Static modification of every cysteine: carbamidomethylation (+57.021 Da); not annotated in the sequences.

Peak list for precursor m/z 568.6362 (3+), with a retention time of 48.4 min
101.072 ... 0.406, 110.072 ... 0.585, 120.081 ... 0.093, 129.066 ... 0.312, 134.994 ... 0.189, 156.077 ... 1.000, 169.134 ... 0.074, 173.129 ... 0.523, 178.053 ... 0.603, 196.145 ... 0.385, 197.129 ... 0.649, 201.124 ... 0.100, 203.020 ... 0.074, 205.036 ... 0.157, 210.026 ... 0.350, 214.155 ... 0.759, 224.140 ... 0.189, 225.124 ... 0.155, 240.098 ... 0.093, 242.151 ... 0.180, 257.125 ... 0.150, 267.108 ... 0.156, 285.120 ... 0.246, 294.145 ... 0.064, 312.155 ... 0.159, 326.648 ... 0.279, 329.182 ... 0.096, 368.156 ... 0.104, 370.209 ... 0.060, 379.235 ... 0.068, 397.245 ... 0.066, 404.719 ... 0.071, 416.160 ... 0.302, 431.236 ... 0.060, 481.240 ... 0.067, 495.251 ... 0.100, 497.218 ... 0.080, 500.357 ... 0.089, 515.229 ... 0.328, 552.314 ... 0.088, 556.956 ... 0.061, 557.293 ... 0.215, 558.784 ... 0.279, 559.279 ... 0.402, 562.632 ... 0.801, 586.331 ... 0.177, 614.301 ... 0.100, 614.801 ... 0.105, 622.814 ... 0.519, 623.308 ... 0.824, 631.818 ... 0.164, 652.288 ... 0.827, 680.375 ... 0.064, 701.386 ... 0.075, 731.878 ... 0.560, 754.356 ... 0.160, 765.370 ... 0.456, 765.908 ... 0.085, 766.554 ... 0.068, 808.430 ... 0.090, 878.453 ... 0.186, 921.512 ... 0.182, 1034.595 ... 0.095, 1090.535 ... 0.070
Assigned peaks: y1 at 156.077, y2 at 285.120, y3 at 416.160, y4 at 515.229, y5 at 652.288, y5 2+ at 326.648, y6 at 765.370, y7 at 878.453, y10 2+ at 631.818, y12 2+ at 731.878, b2 at 242.151, b3 at 329.182, y2-H2O at 267.108, y4-H2O at 497.218, y8-NH3 2+ at 495.251, y9-H2O 2+ at 558.784, y9-NH3 2+ at 559.279, y10-H2O 2+ at 622.814, y10-NH3 2+ at 623.308, b2-H2O at 224.140, b2-NH3 at 225.124, b3-NH3 at 312.155, b5-H2O at 552.314, b6-H2O at 680.375, b7-H2O at 808.430, b8-H2O at 921.512, b9-H2O at 1034.595, b10-H2O 2+ at 586.331, b12-H2O 2+ at 701.386, b13-H2O 2+ at 765.908, a1 at 101.072, a2 at 214.155, prec-H2O 3+ at 562.632, int. IS-CO at 173.129, int. IS at 201.124, int. QQ at 257.125, int. LQQ at 370.209, imm. H at 110.072
Peptide candidates:
1. QISLQQQLIHVMEH - very strong
Modified residues: none; Formula: C74H122N22O22S; Calculated monoisotopic mass: 1702.8825 Da; Share of listed intensity explained: 73%; Stretches of unproven order: Q1-I2

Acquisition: Sampled organism(s): Homo sapiens. Sample details: strain: U2OS; material: cells; method: Q Exactive HF; fraction: F5. Fragmented using HCD.